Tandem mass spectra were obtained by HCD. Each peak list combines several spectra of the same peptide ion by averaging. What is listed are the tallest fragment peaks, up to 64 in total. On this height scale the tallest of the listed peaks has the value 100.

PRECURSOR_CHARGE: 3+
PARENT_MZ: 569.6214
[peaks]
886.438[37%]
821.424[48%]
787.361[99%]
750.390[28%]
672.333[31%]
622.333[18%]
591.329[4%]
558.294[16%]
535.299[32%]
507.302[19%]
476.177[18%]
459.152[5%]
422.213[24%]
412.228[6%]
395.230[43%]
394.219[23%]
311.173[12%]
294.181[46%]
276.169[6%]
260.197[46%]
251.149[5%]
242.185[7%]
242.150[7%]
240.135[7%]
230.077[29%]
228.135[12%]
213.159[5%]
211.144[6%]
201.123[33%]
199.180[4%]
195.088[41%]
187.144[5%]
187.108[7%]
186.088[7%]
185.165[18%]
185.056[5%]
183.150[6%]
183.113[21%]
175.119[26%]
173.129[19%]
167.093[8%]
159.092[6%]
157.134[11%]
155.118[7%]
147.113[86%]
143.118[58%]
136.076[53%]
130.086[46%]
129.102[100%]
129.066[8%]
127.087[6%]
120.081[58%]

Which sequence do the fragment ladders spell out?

The precursor ion (m/z 569.6214, charge 3+) has a neutral mass of 1705.842 Da.

y series, C-terminal residue first, counted from water plus a proton (19.018):
y1 147.113: +128.095 = K
y2 294.181: +147.068 = F
y3 395.230: +101.049 = T
y4 558.294: +163.064 = Y
y5 672.333: +114.039 = N
y6 787.361: +115.028 = D
y7 886.438: +99.077 = V
From: last y ion; to: whole peptide (MH+); difference: 820.41 = a stretch of undetermined residues

b ladder as read from the N-terminus, with a proton (1.007) as the base:
b 228.135: +227.128 = perhaps A + R, or L/I + N, or Q + V (order unknown)
b 422.213: +194.078 = perhaps G + H (order unknown)
b 535.299: +113.086 = L/I
b 622.333: +87.034 = S
b 750.390: +128.057 = Q
b 821.424: +71.034 = A

Putting the steps together: [227.128][194.078]LSQAVDNYTFK. This is not a full sequence. Any L could be I.

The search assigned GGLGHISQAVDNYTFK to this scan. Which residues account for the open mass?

227.128 Da is GGL, whose residues add up to 227.127.
194.078 Da is GH, whose residues add up to 194.080.
Peptide mass: 1705.842 Da (calculated).

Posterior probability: 0.99
Peak annotations: [(147.11, "y1"), (294.18, "y2"), (395.23, "y3"), (558.29, "y4"), (672.33, "y5"), (787.36, "y6"), (886.44, "y7"), (228.14, "b3"), (422.21, "b5"), (535.30, "b6"), (622.33, "b7"), (750.39, "b8"), (821.42, "b9"), (129.10, "y1-H2O"), (130.09, "y1-NH3"), (276.17, "y2-H2O"), (394.22, "a5"), (507.30, "a6"), (167.09, "internal-GH-CO"), (173.13, "internal-IS-CO"), (183.11, "internal-IS-H2O"), (195.09, "internal-GH"), (201.12, "internal-IS"), (230.08, "internal-DN"), (251.15, "internal-HI"), (120.08, "immonium F"), (136.08, "immonium Y")]